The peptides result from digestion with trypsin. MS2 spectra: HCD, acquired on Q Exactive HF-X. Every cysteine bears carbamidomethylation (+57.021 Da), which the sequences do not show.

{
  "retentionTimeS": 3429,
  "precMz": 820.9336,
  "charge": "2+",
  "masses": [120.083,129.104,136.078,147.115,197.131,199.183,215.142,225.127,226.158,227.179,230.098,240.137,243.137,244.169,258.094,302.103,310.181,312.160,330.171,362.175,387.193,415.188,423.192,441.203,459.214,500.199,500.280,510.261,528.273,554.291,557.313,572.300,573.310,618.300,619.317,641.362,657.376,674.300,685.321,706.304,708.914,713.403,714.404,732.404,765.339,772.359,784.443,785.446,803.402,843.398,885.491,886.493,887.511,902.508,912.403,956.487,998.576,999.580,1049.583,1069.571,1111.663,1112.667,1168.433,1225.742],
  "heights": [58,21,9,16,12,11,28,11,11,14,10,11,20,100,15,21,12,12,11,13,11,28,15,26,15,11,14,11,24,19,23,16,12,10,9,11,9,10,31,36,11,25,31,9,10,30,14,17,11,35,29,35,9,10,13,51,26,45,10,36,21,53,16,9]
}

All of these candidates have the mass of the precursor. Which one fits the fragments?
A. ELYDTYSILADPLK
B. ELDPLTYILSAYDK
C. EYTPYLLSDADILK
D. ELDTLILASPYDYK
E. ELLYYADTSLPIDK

ELDTLILASPYDYK, option D. Tally of matched b and y ions: 2 for A, 2 for B, 1 for C, 10 for D and 2 for E.

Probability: 99%
Fragment matches: [(956.487, "y(8)"), (1069.571, "y(9)"), (843.398, "y(7)"), (685.321, "y(5)"), (772.359, "y(6)"), (215.142, "a(2)"), (441.203, "b(4)-H2O"), (129.104, "y(1)-H2O"), (243.137, "b(2)"), (554.291, "b(5)-H2O"), (147.115, "y(1)"), (572.300, "b(5)"), (459.214, "b(4)"), (310.181, "y(2)"), (225.127, "b(2)-H2O"), (330.171, "a(3)"), (136.078, "Imm-Y")]